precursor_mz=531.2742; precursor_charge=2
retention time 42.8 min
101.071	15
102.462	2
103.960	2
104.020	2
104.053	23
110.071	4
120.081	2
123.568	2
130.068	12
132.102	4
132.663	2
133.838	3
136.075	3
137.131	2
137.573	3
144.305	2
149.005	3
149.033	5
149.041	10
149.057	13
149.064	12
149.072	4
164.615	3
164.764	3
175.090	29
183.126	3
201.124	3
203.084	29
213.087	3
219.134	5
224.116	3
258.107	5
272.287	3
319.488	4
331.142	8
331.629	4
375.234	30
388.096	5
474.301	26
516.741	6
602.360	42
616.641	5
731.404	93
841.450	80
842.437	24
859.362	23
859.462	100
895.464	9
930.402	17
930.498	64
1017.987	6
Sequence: MAQEQVRSL
Confidence: 0.99
Mods: none | Precursor error: +0.3 ppm | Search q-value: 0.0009 | From protein: PHD finger protein 3 (PHF3, Q92576) | Location: 133-141 | Protein's organism: Homo sapiens | Precursor neutral mass: 1060.534 Da | Order not shown by the fragments: none
Peak annotations: 132.10 is y1 +L, 219.13 is y2 +S, 375.23 is y3 +R, 474.30 is y4 +V, 602.36 is y5 +Q, 731.40 is y6 +E, 859.46 is y7 +Q, 930.50 is y8 +A, 203.08 is b2 +MA, 331.14 is b3 +Q, 201.12 is y2-H2O, 841.45 is y7-H2O, 842.44 is y7-NH3, 175.09 is a2, 258.11 is int QE, 101.07 is imm. Q, 104.05 is imm. M

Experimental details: Biological source: Homo sapiens. Conditions of this sample: strain: CD4.221 HLA-C*03:03 transfectant; material: B cell line cells; treatment: HIV-1 NL4-3 infection; extract: HLA class I-bound peptides (W6/32 immunoprecipitation). The experiment did not involve protease digestion of the sample. Data acquired on Orbitrap Fusion Lumos.